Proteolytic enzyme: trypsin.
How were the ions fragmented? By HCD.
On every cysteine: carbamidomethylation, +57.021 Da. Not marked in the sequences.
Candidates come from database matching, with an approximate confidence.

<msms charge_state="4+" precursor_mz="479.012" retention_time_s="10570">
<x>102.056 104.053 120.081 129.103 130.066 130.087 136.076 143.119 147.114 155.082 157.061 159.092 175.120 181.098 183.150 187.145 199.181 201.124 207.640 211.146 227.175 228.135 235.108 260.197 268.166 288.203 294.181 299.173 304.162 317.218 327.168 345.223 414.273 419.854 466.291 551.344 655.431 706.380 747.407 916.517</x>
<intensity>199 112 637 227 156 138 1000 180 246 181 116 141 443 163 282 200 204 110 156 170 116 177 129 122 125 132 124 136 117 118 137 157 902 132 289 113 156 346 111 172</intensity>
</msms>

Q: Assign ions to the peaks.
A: 147.114 [y1+], 260.197 [y2+], 317.218 [y3+], 414.273 [y4+], 207.640 [y4++], 706.380 [y6+], 916.517 [y8+], 228.135 [b2+], 299.173 [b3+], 129.103 [y1-H2O+], 130.087 [y1-NH3+], 155.082 [int(PG)], 183.150 [int(LP-CO)], 211.146 [int(LP)], 268.166 [int(PGL)], 102.056 [immonium E], 136.076 [immonium Y], 159.092 [immonium W]

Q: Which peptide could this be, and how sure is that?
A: INAWNSPTLPIYEPGLK
P(correct): 0.99

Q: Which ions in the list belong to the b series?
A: b2 and b3.